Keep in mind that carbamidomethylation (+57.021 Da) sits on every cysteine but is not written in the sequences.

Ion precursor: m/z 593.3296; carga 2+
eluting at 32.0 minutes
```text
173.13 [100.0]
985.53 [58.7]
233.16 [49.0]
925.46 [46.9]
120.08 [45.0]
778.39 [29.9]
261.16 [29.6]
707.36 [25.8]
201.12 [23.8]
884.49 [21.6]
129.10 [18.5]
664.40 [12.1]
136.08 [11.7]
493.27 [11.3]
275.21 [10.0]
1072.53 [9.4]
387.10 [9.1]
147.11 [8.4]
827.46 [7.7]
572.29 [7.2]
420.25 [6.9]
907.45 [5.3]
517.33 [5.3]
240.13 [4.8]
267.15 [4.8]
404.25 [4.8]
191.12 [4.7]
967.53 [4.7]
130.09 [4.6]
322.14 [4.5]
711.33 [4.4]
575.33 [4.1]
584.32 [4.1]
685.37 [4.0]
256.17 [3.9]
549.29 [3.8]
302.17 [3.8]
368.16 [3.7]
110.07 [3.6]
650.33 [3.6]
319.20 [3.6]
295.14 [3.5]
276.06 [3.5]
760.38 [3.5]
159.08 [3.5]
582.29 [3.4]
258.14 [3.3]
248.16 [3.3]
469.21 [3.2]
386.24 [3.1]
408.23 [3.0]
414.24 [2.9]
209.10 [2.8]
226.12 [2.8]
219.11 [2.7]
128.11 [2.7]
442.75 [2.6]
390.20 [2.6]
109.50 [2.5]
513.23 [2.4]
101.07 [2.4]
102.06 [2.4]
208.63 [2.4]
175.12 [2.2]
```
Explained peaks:
m/z 147.11: y1 +K
m/z 275.21: y2 +K
m/z 404.25: y3 +E
m/z 517.33: y4 +L
m/z 664.40: y5 +F
m/z 827.46: y6 +Y
m/z 414.24: y6 2+
m/z 884.49: y7 +G
m/z 442.75: y7 2+
m/z 985.53: y8 +T
m/z 493.27: y8 2+
m/z 201.12: b2 +SI
m/z 302.17: b3 +T
m/z 129.10: y1-H2O
m/z 130.09: y1-NH3
m/z 386.24: y3-H2O
m/z 967.53: y8-H2O
m/z 173.13: a2
m/z 584.32: parent-H2O 2+
m/z 159.08: int. TG
m/z 240.13: int. EK-H2O
m/z 258.14: int. EK
m/z 322.14: int. TGY
m/z 368.16: int. GYF
m/z 390.20: int. FLE
m/z 469.21: int. TGYF
m/z 102.06: imm. E
m/z 120.08: imm. F
m/z 136.08: imm. Y
Putative peptide: SITGYFLEKK [confident, 99%]
Elemental formula: C56H88N12O16
Intensity explained: 56%
Bond coverage: 8 of 9
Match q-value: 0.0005
Organism: Homo sapiens
Order not fixed by the main ion series: S1-I2
Probable second peptide in the scan: IFFAGTETATK/2 at m/z 593.31, with y2 248.16, b2 261.16, y3 319.20, b3 408.23, y4 420.25, y5 549.29, y6 650.33, y7 707.36, y8 778.39, y9 925.46, y10 1072.53

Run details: Taxonomy: Homo sapiens. Recorded for this sample: material: right atrium biopsy; clinical group: mitral valve regurgitation; fraction: 5. The digestion used trypsin. MS2 spectra: HCD, acquired on Q Exactive.